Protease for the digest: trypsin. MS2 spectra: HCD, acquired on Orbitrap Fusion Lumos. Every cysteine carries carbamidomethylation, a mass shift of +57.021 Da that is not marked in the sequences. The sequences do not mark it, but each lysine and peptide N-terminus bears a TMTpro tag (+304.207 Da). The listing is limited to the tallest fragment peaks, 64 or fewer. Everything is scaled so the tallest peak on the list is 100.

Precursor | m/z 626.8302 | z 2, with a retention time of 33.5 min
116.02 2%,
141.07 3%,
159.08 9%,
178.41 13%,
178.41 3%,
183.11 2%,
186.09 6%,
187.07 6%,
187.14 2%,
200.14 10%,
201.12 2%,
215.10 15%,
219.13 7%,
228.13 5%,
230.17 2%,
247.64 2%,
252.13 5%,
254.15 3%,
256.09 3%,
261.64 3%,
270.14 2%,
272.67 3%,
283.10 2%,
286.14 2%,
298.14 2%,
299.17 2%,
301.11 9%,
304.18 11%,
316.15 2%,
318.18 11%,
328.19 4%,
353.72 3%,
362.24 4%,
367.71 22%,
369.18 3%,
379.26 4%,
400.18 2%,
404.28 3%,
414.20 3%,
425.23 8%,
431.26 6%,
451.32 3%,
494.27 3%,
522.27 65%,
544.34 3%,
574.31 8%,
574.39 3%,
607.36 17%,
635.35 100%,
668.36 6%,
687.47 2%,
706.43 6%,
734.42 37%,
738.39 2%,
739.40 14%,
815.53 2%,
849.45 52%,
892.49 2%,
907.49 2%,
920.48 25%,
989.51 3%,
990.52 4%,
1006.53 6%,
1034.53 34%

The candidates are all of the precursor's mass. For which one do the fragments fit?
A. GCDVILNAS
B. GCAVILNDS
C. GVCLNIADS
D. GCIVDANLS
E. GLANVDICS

The answer is D.

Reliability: 99%
Identified fragments: 159.08 (internal DA-CO); 186.09 (internal AN); 187.07 (internal DA); 200.14 (internal NL-CO); 201.12 (y(2)-H2O); 215.10 (internal VD); 219.13 (y(2)); 228.13 (internal NL); 286.14 (internal VDA); 299.17 (internal ANL); 301.11 (internal DAN); 316.15 (y(3)-NH3); 328.19 (internal IVD); 362.24 (b(1)); 400.18 (internal VDAN); 414.20 (internal DANL); 494.27 (a(2)); 522.27 (b(2)); 607.36 (a(3)); 635.35 (b(3)); 706.43 (a(4)); 734.42 (b(4)); 849.45 (b(5)); 892.49 (a(6)); 920.48 (b(6)); 1006.53 (a(7)); 1034.53 (b(7))